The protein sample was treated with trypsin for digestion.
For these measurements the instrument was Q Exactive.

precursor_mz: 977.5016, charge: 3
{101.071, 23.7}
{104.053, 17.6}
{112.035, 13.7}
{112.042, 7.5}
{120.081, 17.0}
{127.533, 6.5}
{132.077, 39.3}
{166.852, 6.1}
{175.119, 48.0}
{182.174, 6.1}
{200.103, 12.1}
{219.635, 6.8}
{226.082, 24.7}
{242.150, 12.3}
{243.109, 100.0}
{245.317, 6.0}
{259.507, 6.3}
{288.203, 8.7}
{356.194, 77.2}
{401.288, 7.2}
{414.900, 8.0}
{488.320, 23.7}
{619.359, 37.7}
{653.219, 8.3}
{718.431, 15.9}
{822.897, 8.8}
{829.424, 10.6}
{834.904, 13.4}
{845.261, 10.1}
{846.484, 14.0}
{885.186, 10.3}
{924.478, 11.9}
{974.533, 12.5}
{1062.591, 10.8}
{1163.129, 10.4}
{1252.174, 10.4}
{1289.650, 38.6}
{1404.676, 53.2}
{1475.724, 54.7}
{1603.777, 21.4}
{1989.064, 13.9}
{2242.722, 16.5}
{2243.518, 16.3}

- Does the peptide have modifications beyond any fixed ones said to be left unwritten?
  Yes (deamidation on N16).

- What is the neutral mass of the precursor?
  Computed: 2929.483 Da. Method: (m/z − 1.00728) × 3.

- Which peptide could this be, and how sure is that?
  NQILSNTGIAMLAQAN(deam)NNSQQVMSLLR
Confidence: 90%

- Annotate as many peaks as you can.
  243.109 b2; 356.194 b3; 1475.724 y13; 1404.676 y12; 175.119 y1; 1289.650 y11; 619.359 y5; 226.082 b2-NH3; 101.071 immonium Q; 488.320 y4; 1603.777 y14; 104.053 immonium M; 718.431 y6; 846.484 y7; 974.533 y8; 242.150 internal QI; 200.103 internal AQ; 924.478 b9-NH3; 288.203 y2; 401.288 y3

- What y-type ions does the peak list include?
  y1, y2, y3, y4, y5, y6, y7, y8, y11, y12, y13 and y14.

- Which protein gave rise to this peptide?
  Flagellin (TPE_2205, S6A8Z3, Treponema pedis), residues 254 to 280.

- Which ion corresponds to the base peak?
  m/z 243.109 corresponds to b2, i.e. the first 2 residues (NQ), charge 1+.